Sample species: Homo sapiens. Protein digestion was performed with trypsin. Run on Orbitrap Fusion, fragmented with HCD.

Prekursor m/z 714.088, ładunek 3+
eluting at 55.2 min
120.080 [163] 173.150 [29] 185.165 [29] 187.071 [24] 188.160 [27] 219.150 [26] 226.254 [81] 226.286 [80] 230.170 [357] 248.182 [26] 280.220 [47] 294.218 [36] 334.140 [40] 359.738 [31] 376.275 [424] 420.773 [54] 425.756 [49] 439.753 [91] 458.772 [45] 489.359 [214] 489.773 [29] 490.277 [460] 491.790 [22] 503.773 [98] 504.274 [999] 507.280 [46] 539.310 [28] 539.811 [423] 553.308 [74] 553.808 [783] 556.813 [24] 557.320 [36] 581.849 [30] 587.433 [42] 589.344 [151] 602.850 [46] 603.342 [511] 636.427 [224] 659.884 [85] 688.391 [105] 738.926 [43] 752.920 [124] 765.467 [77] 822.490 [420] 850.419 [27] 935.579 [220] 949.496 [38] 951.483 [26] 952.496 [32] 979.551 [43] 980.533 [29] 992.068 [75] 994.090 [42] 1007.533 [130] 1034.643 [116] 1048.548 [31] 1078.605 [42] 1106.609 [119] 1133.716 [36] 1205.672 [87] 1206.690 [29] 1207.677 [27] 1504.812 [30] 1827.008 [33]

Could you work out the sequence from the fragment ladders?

With a charge of 3+, the precursor at m/z 714.088 amounts to 2139.242 Da as a neutral molecule.

Series: y; read from: C-terminus; start: water plus a proton (19.018):
y1 376.275: +357.257 = K(+229.16)
y2 489.359: +113.084 = L/I
y3 636.427: +147.068 = F
y4 765.467: +129.040 = E
y5 822.490: +57.023 = G
y6 935.579: +113.089 = L/I
y7 1034.643: +99.064 = V
y8 1133.716: +99.073 = V
Spacing between the final y ion and MH+: 1006.53 = an open gap

b ions, from the N-terminus, starting at a proton (1.007):
b1 587.433: +586.426 = K(+229.16) with the terminal +229.16
b? 1007.533: +420.100 = an open gap
b? 1106.609: +99.076 = V
b? 1205.672: +99.063 = V
b? 1504.812: +299.140 = an open gap
Subtract the last b ion from the whole peptide (MH+, less water): 617.43 = an open gap

Combined: (+229.16)-K(+229.16)[420.100]VVLGEFLK(+229.16). These steps give only the mass of each gap. Leu and Ile weigh the same, so both are written L.

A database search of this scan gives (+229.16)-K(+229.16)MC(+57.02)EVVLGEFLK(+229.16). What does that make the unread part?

MC(+57.02)E accounts for the 420.100 gap (calc. 420.114).
Its calculated mass is 2139.240 Da, and the precursor gives 2139.242.

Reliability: very high
Fragment ions: imm. F 120.080 | int(GE) 187.071 | whole tag 230.170 | b_1++ 294.218 | int(GEF) 334.140 | b_2++ 359.738 | y_1 376.275 | b_3++ 439.753 | y_2 489.359 | b_4++ 504.274 | b_5++ 553.808 | b_1 587.433 | b_6++ 603.342 | y_3 636.427 | b_7++ 659.884 | b_8++ 688.391 | b_9++ 752.920 | y_4 765.467 | y_5 822.490 | y_6 935.579 | a_4 979.551 | b_4 1007.533 | y_7 1034.643 | b_5 1106.609 | y_8 1133.716 | b_6 1205.672 | b_9 1504.812